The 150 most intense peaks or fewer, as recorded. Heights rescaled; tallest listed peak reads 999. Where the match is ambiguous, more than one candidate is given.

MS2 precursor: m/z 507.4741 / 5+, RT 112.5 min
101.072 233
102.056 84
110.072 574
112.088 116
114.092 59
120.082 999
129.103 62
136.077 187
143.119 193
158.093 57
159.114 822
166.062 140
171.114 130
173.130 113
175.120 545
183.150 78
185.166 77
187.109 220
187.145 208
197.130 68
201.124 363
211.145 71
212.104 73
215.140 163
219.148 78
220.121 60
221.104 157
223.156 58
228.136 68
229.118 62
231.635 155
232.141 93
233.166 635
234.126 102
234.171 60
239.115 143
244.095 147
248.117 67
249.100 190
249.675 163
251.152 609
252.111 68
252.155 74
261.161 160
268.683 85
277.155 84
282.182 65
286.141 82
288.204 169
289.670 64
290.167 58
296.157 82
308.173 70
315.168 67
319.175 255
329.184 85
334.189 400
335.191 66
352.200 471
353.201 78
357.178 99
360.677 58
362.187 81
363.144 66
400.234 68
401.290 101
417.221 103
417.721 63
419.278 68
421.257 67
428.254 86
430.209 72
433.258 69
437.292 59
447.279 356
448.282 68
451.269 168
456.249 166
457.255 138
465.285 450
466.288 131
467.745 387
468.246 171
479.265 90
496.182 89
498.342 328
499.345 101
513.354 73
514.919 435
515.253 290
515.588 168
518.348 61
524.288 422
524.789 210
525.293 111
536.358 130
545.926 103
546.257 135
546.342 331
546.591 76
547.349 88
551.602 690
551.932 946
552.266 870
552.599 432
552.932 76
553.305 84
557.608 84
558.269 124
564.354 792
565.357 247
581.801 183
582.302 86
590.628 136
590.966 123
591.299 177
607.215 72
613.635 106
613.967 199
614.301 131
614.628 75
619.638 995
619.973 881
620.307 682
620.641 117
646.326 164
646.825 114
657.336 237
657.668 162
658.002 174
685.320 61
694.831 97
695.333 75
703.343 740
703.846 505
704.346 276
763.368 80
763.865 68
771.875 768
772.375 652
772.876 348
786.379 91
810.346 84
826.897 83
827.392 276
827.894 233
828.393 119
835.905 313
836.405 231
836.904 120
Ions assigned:
mz,ion
619.638,y15^3+
619.973,y15^3+ isotope
159.114,internal SV-CO
564.354,b5
771.875,y12^2+
703.343,y11^2+
620.307,y15^3+ 2nd isotope
772.375,y12^2+ isotope
251.152,b2
110.072,immonium H
175.120,y1
703.846,y11^2+ isotope
352.200,b3
465.285,b4
514.919,y12^3+
524.288,y8^2+
334.189,b3-H2O
467.745,y7^2+
201.124,internal IS
772.876,y12^2+ 2nd isotope
546.342,b5-H2O
835.905,y13^2+
515.253,y12^3+ isotope
704.346,y11^2+ 2nd isotope
827.392,y13-NH3^2+
565.357,b5 isotope
657.336,y16^3+
101.072,immonium Q
827.894,y13-NH3^2+ isotope
836.405,y13^2+ isotope
187.109,internal SV
524.789,y8^2+ isotope
187.145,internal TI-CO
581.801,y9^2+
591.299,y14^3+ 2nd isotope
658.002,y16^3+ 2nd isotope
468.246,y7^2+ isotope
451.269,internal HTIV
515.588,y12^3+ 2nd isotope
646.326,y10^2+
215.140,internal TI
657.668,y16^3+ isotope
221.104,internal HT-H2O
231.635,y3^2+
244.095,internal NE
239.115,internal HT
590.628,y14^3+
466.288,b4 isotope
536.358,a5
590.966,y14^3+ isotope
836.904,y13^2+ 2nd isotope
828.393,y13-NH3^2+ 2nd isotope
620.641,y15^3+ 3rd isotope
112.088,immonium R-NH3
646.825,y10^2+ isotope
173.130,internal IS-CO
525.293,y8^2+ 2nd isotope
417.221,y6^2+
694.831,y11-NH3^2+
496.182,internal HNED
547.349,b5-H2O isotope
428.254,internal ISVQ
582.302,y9^2+ isotope
102.056,immonium E
557.608,y13^3+
826.897,y13-H2O^2+
296.157,y4^2+
763.368,y12-NH3^2+
353.201,b3 isotope
695.333,y11-NH3^2+ isotope
252.155,b2 isotope
763.865,y12-NH3^2+ isotope
228.136,internal VQ
252.111,internal HN
197.130,internal TI-H2O
315.168,internal SVQ
335.191,b3-H2O isotope
417.721,y6^2+ isotope
229.118,internal DI
437.292,a4
360.677,y5^2+
223.156,a2
158.093,y1-NH3
Proposed peptide: IHTIVISVQHNEDITLEEMRR (0.99)
Molecular formula: C108H181N33O35S | Theoretical neutral mass: 2532.3119 Da | Precursor error: +8.8 ppm | Source protein: S-adenosylmethionine synthase isoform type-1 (MAT1A, Q00266)

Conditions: Organism of origin: Homo sapiens. Recorded for this sample: method: Q Exactive, LC-MS/MS. Digestion was done with trypsin. The fragments were produced by HCD.